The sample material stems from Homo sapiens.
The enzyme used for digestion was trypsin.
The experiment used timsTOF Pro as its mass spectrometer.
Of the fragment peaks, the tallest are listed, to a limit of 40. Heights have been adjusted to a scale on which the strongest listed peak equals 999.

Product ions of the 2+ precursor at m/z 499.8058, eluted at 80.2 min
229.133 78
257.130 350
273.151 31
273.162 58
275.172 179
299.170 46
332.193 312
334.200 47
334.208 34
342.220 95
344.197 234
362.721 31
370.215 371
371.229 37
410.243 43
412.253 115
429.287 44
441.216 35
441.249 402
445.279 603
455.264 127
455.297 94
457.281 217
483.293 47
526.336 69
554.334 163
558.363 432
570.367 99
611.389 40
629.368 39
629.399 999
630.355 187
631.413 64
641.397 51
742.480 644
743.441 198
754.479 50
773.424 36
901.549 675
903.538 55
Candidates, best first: unassigned